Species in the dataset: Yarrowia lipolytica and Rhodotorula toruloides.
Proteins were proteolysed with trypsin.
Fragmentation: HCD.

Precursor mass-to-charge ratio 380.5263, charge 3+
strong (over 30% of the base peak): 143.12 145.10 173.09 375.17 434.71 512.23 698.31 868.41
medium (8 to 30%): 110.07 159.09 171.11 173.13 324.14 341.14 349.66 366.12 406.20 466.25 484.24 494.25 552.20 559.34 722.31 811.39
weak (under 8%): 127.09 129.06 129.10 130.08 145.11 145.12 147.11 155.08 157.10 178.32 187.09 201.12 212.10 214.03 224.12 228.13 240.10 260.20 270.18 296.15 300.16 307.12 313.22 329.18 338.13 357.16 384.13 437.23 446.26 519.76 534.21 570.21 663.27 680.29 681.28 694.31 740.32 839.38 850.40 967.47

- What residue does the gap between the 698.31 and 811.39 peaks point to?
  A gap of 113.08 fits leucine or isoleucine (L/I), residue mass 113.08.

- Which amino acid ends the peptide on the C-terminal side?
  Residue: lysine (K).

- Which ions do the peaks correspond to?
    147.11 y1
  375.17 y2
  512.23 y3
  698.31 y4
  349.66 y4++
  811.39 y5
  406.20 y5++
  868.41 y6
  434.71 y6++
  967.47 y7
  484.24 y7++
  519.76 y8++
  173.09 b2
  329.18 b4
  129.10 y1-H2O
  130.08 y1-NH3
  357.16 y2-H2O
  680.29 y4-H2O
  681.28 y4-NH3
  341.14 y4-NH3++
  155.08 b2-H2O
  145.10 a2
  143.12 internal AV-CO
  157.10 internal VG
  171.11 internal AV
  228.13 internal AVG
  270.18 internal VGI
  296.15 internal WH-CO
  324.14 internal WH
  338.13 internal HC[Nethylmaleimide]-CO
  366.12 internal HC[Nethylmaleimide]
  437.23 internal IWH
  494.25 internal GIWH
  552.20 internal WHC[Nethylmaleimide]
  110.07 immonium H
  159.09 immonium W

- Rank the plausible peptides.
    TAVGIWHC[Nethylmaleimide]K (0.99)

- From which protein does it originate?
  60S ribosomal protein L37a (FGENESH: predicted gene_2.640, A0A061BBT3, Rhodotorula toruloides), residues 50 to 58.

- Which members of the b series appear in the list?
  b2 and b4.

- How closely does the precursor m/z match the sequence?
  Compared with the calculated m/z (380.5271), the error amounts to -2.0 ppm.

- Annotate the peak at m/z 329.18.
  What appears at m/z 329.18 is b4, namely the first 4 residues (TAVG), charge 1+.